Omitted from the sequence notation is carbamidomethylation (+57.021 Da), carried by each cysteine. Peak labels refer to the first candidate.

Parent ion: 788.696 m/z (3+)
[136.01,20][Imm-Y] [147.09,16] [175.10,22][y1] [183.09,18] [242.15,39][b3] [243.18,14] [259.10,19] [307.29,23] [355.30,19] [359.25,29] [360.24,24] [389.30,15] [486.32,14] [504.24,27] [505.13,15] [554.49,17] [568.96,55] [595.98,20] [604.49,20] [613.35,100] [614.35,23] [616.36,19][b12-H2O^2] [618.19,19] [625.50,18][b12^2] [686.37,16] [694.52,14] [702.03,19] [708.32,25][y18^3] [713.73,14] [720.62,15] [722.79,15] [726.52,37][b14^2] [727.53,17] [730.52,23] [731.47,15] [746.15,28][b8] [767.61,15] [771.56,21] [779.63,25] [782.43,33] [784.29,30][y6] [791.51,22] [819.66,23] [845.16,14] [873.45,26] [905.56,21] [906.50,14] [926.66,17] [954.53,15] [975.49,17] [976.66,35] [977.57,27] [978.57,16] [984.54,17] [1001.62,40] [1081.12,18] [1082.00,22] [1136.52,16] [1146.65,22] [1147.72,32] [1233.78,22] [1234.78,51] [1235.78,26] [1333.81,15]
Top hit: ALGSGLSCQQSCDSELYVHPR (confidence 90%)
PTMs: only the fixed ones; Formula: C97H154N30O35S2; Theoretical neutral mass: 2363.0634 Da; Explained intensity: 16%; Backbone bonds with an ion: 6 of 20; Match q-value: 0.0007; Protein: Rhodanese family domain-containing protein (TGME49_314422, S8EXR1); Protein positions: 204-224; Order not fixed by the main ion series: A1-G3, S4-C8, Q9-C12, D13-S14, L16-P20

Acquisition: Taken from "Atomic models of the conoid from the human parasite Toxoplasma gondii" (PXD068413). Sample organism: Toxoplasma gondii. Proteolytic enzyme: trypsin. The mass spectrometer was Orbitrap Eclipse. Fragment masses are of low resolution, good to about 0.5 m/z.